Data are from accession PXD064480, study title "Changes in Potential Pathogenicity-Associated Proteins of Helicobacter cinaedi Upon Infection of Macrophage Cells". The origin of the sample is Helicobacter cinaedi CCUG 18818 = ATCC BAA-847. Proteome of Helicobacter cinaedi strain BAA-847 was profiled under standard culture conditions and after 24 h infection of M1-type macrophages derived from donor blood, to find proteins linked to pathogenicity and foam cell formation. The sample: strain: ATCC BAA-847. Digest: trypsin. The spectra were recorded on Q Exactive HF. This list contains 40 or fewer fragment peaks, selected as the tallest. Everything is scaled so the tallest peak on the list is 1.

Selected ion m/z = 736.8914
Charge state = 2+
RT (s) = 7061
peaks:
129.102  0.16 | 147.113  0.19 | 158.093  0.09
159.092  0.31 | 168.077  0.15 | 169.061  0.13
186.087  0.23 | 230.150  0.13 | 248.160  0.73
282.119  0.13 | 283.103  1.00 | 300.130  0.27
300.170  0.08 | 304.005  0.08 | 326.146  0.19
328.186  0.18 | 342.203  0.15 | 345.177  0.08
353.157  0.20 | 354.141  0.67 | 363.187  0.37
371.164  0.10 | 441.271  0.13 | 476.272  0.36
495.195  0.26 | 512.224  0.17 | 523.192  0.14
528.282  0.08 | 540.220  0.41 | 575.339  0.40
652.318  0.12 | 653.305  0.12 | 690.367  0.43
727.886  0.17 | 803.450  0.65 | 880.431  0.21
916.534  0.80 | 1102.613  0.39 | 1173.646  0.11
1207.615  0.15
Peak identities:
ion	m/z
y1	147.113
y2	248.160
y3	363.187
y4	476.272
y5	575.339
y6	690.367
y7	803.450
y8	916.534
y9	1102.613
y10	1173.646
b2	186.087
b3	300.130
b4	371.164
y1-H2O	129.102
y2-H2O	230.150
y3-H2O	345.177
b2-H2O	168.077
b2-NH3	169.061
b3-H2O	282.119
b3-NH3	283.103
b4-H2O	353.157
b4-NH3	354.141
b5-NH3	540.220
b6-H2O	652.318
b6-NH3	653.305
b8-H2O	880.431
b11-H2O	1207.615
a2	158.093
p-H2O++	727.886
int. WL	300.170
int. LDV	328.186
int. LLD	342.203
int. LLDV	441.271
int. WLLD	528.282
imm. W	159.092
Proposed peptide: QGNAWLLDVLDTK - 0.99
Modifications: none
Backbone bonds with an ion: 11 of 12
Protein match: Probable malate:quinone oxidoreductase (mqo, A0AAI8QH39)
Position in protein: 212-224